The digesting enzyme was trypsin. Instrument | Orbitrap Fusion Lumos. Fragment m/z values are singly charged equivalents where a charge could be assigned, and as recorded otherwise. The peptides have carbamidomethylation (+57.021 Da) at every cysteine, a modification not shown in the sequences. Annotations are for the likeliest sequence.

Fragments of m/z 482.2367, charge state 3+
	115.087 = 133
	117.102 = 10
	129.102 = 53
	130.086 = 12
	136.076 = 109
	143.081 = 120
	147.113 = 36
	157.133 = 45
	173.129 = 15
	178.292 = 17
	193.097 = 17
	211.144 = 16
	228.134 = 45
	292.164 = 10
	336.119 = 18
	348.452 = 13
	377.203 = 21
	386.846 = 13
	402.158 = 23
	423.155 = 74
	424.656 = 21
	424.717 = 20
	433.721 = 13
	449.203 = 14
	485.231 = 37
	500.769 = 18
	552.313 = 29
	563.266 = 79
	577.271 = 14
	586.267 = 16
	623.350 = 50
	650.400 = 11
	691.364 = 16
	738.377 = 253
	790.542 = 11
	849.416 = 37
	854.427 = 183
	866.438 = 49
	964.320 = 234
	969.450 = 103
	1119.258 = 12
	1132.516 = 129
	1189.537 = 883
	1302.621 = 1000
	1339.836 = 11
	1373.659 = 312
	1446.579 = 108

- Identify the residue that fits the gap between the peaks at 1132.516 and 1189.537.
  The spacing of 57.021 matches glycine (G), whose residue mass is 57.021.

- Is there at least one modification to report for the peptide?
  No modifications to list.

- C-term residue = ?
  K, that is, lysine.

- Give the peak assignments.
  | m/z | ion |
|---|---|
| 115.09 | a_2 |
| 129.10 | y_1-H2O |
| 130.09 | y_1-NH3 |
| 136.08 | Y immonium |
| 143.08 | b_2 |
| 147.11 | y_1 |
| 292.16 | internal YK |
| 336.12 | internal GYD |
| 377.20 | y_3 |
| 449.20 | internal LGYD |
| 485.23 | y_8²⁺ |
| 563.27 | y_5 |
| 586.27 | y_10-H2O²⁺ |
| 691.36 | y_6 |
| 854.43 | y_7 |
| 969.45 | y_8 |
| 1132.52 | y_9 |
| 1189.54 | y_10 |
| 1302.62 | y_11 |
| 1373.66 | y_12 |

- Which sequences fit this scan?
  {"AALGYDYKGETEK": "very high"}

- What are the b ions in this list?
  b2.

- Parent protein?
  Hematopoietic lineage cell-specific protein (Hcls1, P49710), residues 171 to 183.

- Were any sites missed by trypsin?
  Missed sites: 1, after K8.